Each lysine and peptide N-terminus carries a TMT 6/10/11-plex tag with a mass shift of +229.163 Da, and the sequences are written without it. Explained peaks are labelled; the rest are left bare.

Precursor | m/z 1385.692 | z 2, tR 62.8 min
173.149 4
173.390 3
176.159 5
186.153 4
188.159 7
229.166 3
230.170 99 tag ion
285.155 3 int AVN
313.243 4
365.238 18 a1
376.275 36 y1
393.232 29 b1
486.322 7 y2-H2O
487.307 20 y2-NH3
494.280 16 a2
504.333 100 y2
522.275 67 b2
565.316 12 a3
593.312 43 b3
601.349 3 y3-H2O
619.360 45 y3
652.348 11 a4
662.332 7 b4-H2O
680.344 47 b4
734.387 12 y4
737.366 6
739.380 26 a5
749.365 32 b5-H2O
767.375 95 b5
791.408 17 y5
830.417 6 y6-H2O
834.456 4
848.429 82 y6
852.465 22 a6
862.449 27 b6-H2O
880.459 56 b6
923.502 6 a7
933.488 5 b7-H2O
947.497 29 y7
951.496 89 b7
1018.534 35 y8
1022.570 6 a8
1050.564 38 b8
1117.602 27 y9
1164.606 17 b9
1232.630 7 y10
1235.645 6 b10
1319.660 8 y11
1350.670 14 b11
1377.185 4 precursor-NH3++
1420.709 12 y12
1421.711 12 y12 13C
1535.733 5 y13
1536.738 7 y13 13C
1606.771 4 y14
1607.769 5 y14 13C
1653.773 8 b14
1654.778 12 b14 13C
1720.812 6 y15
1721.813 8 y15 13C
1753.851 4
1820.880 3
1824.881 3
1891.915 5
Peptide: YEASSIAVNADTSDVAVGGDDQK
Estimated confidence: near certain
Competing matches: none close
Mods: only the fixed ones | Chemical formula: C111[13C]8H190N28[15N]2O45 | Theoretical neutral mass: 2769.3710 Da | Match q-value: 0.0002 | Neutral mass: 2769.369 Da

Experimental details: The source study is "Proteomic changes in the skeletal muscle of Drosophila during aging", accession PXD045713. The biological source of the sample is Drosophila melanogaster. Conditions of this sample: run type: fraction series; strain: w1118; material: thorax (skeletal muscle), male; mixed conditions: age 1 week and 8 weeks; fraction: 1. Proteins were subjected to digestion with trypsin. Spectra were recorded on Orbitrap Fusion using HCD fragmentation.